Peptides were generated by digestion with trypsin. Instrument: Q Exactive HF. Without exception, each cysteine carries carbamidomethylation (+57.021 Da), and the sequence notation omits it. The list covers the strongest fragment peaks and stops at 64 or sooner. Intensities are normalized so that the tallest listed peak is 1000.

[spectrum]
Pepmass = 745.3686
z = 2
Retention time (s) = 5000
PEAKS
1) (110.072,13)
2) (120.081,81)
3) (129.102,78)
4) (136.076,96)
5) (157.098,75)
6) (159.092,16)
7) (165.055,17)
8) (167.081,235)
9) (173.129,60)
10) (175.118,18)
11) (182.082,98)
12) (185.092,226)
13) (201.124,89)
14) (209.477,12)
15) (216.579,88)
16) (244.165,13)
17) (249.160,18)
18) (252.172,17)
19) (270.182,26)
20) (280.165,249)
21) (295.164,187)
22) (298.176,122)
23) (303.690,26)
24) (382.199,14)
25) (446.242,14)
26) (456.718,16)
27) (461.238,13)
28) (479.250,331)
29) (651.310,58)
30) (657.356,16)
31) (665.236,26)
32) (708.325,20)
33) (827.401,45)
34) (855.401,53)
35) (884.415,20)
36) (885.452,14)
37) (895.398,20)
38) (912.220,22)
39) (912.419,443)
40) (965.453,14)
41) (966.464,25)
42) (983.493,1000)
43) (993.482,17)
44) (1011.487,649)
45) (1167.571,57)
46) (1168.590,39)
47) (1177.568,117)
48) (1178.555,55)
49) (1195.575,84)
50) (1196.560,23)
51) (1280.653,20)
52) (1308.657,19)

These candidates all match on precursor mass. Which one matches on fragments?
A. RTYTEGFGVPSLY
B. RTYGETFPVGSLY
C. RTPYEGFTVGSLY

Select A (RTYTEGFGVPSLY). Number of matched b and y ions: 12 for A, 7 for B and 5 for C.

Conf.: confident, 99%
Peak labels: 120.081: imm F | 129.102: internal GV-CO | 136.076: imm Y | 157.098: internal GV | 167.081: internal PS-H2O | 173.129: internal SL-CO | 182.082: y1 | 185.092: internal PS | 201.124: internal SL | 280.165: internal PSL-H2O | 295.164: y2 | 298.176: internal PSL | 382.199: y3 | 456.718: b8^2 | 461.238: y4-H2O | 479.250: y4 | 651.310: b5 | 708.325: b6 | 827.401: a7 | 855.401: b7 | 895.398: b8-NH3 | 912.419: b8 | 983.493: a9 | 993.482: b9-H2O | 1011.487: b9 | 1177.568: b11-H2O | 1178.555: b11-NH3 | 1195.575: b11 | 1308.657: b12